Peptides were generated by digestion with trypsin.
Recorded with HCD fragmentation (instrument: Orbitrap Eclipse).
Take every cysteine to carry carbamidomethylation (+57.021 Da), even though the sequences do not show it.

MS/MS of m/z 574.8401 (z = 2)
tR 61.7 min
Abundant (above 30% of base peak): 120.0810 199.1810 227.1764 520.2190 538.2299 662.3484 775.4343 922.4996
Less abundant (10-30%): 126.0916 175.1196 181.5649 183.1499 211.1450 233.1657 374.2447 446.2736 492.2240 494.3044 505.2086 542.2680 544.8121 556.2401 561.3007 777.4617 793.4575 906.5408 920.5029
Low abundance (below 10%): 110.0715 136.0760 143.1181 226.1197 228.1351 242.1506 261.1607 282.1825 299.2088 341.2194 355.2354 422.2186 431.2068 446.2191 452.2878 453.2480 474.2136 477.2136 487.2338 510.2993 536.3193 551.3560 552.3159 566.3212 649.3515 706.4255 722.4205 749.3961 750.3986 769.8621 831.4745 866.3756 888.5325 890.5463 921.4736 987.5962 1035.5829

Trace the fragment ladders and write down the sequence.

Precursor m/z 574.8401 at 2+ works out to 1147.666 Da neutral mass.

y series, read from the C-terminus, beginning at water plus a proton (19.018):
y1 175.1196: +156.1018 = R
y(n) 446.2736: +271.1540 = a gap, left open
y(n) 561.3007: +115.0271 = D
y(n) 662.3484: +101.0477 = T
y(n) 775.4343: +113.0859 = L/I
y(n) 922.4996: +147.0653 = F
y(n) 1035.5829: +113.0833 = L/I
Delta mass, final y ion to intact peptide (MH+): 113.09 = L/I

Here is the b series, read from the N-terminus and starting from a proton (1.007):
b2 227.1764: +226.1691 = perhaps L/I + L/I
b3 374.2447: +147.0683 = F

What the steps support is LLFLTD[271.1540]R; they leave the rest open. Read L as L or I.

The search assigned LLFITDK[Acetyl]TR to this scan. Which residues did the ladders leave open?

The gap of 271.1540 is K[Acetyl]T, calculated 271.153.
Calculated mass 1147.660 Da; observed 1147.666 Da.

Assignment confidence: very strong
Assigned peaks: 175.1196 -> y1 | 446.2736 -> y3 | 561.3007 -> y4 | 662.3484 -> y5 | 775.4343 -> y6 | 922.4996 -> y7 | 1035.5829 -> y8 | 227.1764 -> b2 | 374.2447 -> b3 | 199.1810 -> a2 | 566.3212 -> prec-NH3++ | 233.1657 -> internal-LF-CO | 261.1607 -> internal-LF | 120.0810 -> imm. F | 126.0916 -> imm. K(ac)-NH3 | 143.1181 -> imm. K(ac)